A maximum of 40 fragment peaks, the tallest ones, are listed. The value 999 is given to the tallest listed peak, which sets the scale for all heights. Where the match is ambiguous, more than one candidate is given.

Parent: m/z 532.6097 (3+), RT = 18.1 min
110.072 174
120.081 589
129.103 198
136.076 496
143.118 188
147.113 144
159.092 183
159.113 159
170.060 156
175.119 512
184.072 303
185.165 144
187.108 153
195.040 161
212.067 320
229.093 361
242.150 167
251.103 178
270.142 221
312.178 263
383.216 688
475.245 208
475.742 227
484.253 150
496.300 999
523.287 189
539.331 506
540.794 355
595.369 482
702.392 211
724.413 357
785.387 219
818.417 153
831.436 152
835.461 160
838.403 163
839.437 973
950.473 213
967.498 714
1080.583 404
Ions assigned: [(175.12, "y1 +R"), (312.18, "y2 +H"), (383.22, "y3 +A"), (496.30, "y4 +L"), (595.37, "y5 +V"), (724.41, "y6 +E"), (839.44, "y7 +D"), (967.50, "y8 +Q"), (484.25, "y8²⁺"), (1080.58, "y9 +I"), (540.79, "y9²⁺"), (229.09, "b2 +NN"), (950.47, "y8-NH3"), (475.25, "y8-H2O²⁺"), (475.74, "y8-NH3²⁺"), (212.07, "b2-NH3"), (159.11, "internal SV-CO"), (187.11, "internal SV"), (242.15, "internal IQ"), (110.07, "imm H")]
Peptide call: NNTSVIQDEVLAHR (confident)
Calculated mass: 1594.8063 Da
Mass error: +0.6 ppm
Intensity explained: 63%
Cleavages seen: 10 of 13
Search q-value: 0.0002
From protein: DNA-directed RNA polymerases I and III subunit RPAC1 (RPC40, P07703)
Taxon: Saccharomyces cerevisiae
Observed mass: 1594.807 Da
Peptide ends: one end was not made by the enzyme

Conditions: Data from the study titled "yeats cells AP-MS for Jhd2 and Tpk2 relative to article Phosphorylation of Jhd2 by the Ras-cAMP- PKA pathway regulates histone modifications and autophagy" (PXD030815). Sample origin: Saccharomyces cerevisiae. Recorded for this sample: material: affinity-purified protein complexes from cell lysate; medium: YPD rich medium; time: grown to OD600 1.0; extract: anti-FLAG or IgG bead affinity purification, on-bead trypsin digest. The peptides result from digestion with trypsin. Mass spectrometer Q Exactive HF, fragmentation HCD.